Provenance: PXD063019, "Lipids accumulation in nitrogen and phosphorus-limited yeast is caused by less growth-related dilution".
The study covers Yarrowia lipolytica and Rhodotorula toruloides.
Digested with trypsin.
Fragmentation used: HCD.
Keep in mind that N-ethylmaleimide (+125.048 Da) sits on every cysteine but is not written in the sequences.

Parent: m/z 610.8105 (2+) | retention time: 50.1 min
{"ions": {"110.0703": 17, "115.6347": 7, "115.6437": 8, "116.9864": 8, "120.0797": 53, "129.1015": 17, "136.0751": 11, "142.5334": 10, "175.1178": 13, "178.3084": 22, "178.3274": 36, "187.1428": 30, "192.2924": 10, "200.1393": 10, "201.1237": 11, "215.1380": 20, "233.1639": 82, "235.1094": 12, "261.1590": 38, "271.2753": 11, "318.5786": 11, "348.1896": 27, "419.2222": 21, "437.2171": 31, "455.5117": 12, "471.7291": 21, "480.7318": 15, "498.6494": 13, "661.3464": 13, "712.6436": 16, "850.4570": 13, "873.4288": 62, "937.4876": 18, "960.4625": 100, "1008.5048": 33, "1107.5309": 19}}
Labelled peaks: y4 (419.2222) | y6 (661.3464) | y8(2+) (437.2171) | y9(2+) (480.7318) | y10 (1107.5309) | b2 (261.1590) | b3 (348.1896) | b8 (873.4288) | b9 (960.4625) | y1-H2O (129.1015) | y9-H2O(2+) (471.7291) | a2 (233.1639) | imm(F) (120.0797)
Shortlist:
#1 IFSPDELASNK (confidence 99%)
Mods: none
Monoisotopic mass: 1219.6085 Da
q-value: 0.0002
Observed mass: 1219.606 Da